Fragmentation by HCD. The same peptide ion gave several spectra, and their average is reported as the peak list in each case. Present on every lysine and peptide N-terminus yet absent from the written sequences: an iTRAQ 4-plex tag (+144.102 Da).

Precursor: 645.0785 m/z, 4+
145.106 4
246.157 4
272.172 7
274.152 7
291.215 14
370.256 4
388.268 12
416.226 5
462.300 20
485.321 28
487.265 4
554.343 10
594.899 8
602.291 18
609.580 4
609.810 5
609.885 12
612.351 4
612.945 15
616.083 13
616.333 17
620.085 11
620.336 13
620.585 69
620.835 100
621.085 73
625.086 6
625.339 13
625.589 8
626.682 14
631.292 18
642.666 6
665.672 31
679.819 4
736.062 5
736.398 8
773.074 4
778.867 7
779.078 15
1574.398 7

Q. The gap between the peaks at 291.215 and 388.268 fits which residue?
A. The distance between the peaks is 97.053, which fits the residue mass of proline (P), 97.053.

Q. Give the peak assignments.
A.
ion	m/z
precursor-H3PO4++++ iso1	620.835
precursor-H3PO4++++ iso2	621.085
precursor-H3PO4++++	620.585
y3	485.321
y6-H3PO4++	462.300
b11++	631.292
b5	602.291
y1	291.215
y2	388.268
y4-H3PO4	554.343
b1	274.152
b14++	778.867
b16+++	642.666
b3	416.226
tag ion	145.106
b12++	679.819
y2-H2O	370.256
a1	246.157
b4	487.265

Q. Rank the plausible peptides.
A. EAAADTSGREEPPTPKS(+79.97)PPK (very high)